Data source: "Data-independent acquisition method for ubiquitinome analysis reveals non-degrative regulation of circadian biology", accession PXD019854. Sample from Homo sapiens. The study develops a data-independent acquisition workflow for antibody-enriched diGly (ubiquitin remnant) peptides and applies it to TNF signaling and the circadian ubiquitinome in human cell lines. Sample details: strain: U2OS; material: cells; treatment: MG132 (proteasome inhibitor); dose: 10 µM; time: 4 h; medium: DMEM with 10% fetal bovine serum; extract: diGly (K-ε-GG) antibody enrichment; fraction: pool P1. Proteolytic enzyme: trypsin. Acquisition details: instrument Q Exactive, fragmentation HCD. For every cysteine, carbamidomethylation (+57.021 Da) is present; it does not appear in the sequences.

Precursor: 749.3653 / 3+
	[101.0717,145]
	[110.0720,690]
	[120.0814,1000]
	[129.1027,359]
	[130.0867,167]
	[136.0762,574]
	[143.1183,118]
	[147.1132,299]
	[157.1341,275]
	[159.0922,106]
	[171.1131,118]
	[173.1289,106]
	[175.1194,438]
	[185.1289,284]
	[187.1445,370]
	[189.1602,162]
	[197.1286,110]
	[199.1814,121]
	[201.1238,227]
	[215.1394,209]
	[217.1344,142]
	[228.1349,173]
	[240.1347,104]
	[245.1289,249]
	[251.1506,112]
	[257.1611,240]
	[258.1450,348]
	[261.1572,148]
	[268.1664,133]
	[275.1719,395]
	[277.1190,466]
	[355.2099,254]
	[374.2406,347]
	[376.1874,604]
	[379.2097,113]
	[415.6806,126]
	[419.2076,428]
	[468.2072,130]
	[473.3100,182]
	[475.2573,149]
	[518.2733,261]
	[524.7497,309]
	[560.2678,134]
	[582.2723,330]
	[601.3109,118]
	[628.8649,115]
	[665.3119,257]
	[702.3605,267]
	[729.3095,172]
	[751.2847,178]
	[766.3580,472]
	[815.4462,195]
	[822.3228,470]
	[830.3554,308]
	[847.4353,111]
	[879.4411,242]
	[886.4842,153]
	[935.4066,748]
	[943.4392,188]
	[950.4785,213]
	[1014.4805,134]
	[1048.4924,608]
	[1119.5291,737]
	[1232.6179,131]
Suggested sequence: [Gln->pyro-Glu]-QNEQMHALLAIALTM[Oxidation]YPM[Oxidation]R
ID confidence: very strong, 99%
Modified residues: cyclisation to pyroglutamate on the N-terminus, oxidation on M15 and oxidation on M18 | Molecular formula: C97H156N26O29S3 | Error: +2.1 ppm | Explained intensity: 49% | Bond coverage: 12 of 18 | Organism: Homo sapiens | Observed mass: 2245.074 Da | Stretches of unproven order: Q1-H6, P17-M18
Fragment ions: 101.07 imm(Q) | 110.07 imm(H) | 136.08 imm(Y) | 175.12 y1 | 355.21 y3-64 | 415.68 y6^2 | 419.21 y3 | 468.21 b8^2 | 518.27 y4-64 | 524.75 b9^2 | 560.27 b10^2 | 582.27 y4 | 665.31 y5-64 | 729.31 y5 | 751.28 b6 | 766.36 y6-64 | 822.32 b7 | 830.36 y6 | 879.44 y7-64 | 935.41 b8 | 943.44 y7 | 950.48 y8-64 | 1014.48 y8 | 1048.49 b9 | 1119.53 b10 | 1232.62 b11